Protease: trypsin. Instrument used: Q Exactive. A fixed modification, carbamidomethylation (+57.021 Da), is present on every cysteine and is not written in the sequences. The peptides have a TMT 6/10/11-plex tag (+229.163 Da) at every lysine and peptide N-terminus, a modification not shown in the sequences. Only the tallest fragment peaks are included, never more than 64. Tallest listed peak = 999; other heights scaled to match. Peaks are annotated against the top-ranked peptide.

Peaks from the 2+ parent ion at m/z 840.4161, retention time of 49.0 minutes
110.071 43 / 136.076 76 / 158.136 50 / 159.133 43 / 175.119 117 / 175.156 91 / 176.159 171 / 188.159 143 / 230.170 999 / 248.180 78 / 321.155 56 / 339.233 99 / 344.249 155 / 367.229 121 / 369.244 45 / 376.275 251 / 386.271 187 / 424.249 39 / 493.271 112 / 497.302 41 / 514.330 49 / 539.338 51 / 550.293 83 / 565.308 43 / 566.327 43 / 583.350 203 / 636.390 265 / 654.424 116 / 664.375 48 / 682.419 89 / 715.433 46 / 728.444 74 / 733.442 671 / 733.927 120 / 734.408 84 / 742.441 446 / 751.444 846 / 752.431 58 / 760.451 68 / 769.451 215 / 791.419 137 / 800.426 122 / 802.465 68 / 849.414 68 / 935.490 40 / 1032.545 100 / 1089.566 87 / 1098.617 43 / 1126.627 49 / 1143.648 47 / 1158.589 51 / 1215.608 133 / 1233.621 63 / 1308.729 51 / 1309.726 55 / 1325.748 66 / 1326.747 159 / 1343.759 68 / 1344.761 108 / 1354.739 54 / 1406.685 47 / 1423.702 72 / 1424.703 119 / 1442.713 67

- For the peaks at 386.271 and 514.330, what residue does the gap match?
  Here the gap is 128.059, a match for glutamine (Q) with its residue mass of 128.059.

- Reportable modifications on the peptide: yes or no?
  Yes. Modification list: phosphorylation on S3 and phosphorylation on S5.

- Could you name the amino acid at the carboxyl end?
  K (lysine).

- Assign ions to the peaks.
  y(1) +K at 376.28 | y(2) +Y at 539.34 | y(3) +P at 636.39 | y(4) +P at 733.44 | y(4)++ at 367.23 | b(1) +R at 386.27 | b(2) +Q at 514.33 | y(4)-H2O at 715.43 | y(5)-H3PO4 at 802.47 | b(2)-NH3 at 497.30 | b(3)-H3PO4 at 583.35 | b(4)-H3PO4 at 682.42 | b(5)-H3PO4 at 849.41 | immonium Y at 136.08 | tag ion at 230.17

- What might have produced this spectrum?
  RQS(+79.97)VS(+79.97)PPYK (99%)

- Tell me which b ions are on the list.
  b1 and b2.